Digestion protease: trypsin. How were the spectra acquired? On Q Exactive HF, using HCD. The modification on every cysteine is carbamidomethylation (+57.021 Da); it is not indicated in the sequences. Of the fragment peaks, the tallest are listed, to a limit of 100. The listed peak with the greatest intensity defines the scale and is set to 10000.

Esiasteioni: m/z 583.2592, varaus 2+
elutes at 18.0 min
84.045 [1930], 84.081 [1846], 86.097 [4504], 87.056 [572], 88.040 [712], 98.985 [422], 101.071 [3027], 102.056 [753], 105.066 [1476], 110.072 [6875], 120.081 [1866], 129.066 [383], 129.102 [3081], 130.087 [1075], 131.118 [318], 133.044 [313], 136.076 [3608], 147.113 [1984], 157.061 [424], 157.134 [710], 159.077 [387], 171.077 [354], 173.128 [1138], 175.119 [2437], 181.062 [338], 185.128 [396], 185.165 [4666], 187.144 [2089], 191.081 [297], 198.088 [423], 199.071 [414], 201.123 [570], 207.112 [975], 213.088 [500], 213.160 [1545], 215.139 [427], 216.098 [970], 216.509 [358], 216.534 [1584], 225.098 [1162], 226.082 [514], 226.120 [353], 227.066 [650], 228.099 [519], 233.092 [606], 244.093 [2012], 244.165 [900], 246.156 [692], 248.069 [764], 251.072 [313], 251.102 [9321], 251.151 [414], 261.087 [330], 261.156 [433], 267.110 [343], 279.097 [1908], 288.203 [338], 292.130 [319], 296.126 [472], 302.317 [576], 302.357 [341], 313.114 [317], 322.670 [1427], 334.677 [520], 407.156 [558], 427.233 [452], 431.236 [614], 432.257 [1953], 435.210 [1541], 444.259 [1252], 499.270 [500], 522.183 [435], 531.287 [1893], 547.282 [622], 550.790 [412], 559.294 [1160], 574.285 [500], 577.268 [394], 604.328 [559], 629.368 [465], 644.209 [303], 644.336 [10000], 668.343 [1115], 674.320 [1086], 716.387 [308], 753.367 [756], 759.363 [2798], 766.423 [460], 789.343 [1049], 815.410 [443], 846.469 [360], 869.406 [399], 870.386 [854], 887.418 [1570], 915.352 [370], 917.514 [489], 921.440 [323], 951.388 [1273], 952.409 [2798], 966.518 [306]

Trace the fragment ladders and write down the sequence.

Converting the precursor at m/z 583.2592 (2+) to neutral mass gives 1164.504 Da.

y ions: C-terminus first, starting mass water plus a proton (19.018):
y1 175.119: +156.101 = R
y2 246.156: +71.037 = A
y4 432.257: +186.101 = a gap (could be S + V, in either order)
y5 547.282: +115.025 = D
y6 644.336: +97.054 = P
y7 759.363: +115.027 = D
y8 887.418: +128.055 = Q
Step from the final y ion to the whole peptide (MH+): 278.09 = a gap (could be D + Y, or F + M, or M + M(+15.99), in either order)

b-ion ladder, read starting at the N-terminus, from a single proton (1.007):
b2 279.097: +278.090 = a gap (could be D + Y, or F + M, or M + M(+15.99), in either order)
b3 407.156: +128.059 = Q
b4 522.183: +115.027 = D

Partial sequence: [gap 278.090]QDPD[gap 186.101]AR.

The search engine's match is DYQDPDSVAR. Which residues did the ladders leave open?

278.090 = DY (calculated 278.090)
186.101 = SV (calculated 186.100)
Total: 1164.505 Da calculated, 1164.504 Da from the precursor.

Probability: 0.99
Annotation:
| m/z | ion |
|---|---|
| 84.045 | immonium Q-NH3 |
| 88.040 | a1+ |
| 101.071 | immonium Q |
| 136.076 | immonium Y |
| 175.119 | y1+ |
| 246.156 | y2+ |
| 251.102 | a2+ |
| 261.087 | b2-H2O+ |
| 279.097 | b2+ |
| 322.670 | y6++ |
| 407.156 | b3+ |
| 432.257 | y4+ |
| 435.210 | y8-H2O++ |
| 522.183 | b4+ |
| 547.282 | y5+ |
| 644.336 | y6+ |
| 759.363 | y7+ |
| 869.406 | y8-H2O+ |
| 870.386 | y8-NH3+ |
| 887.418 | y8+ |
Likely co-fragmented peptide: LVYDDQGAQR (2+), giving b2+ 213.160, y4+ 431.236, y5+ 559.294, y6+ 674.320, y7+ 789.343, y8+ 952.409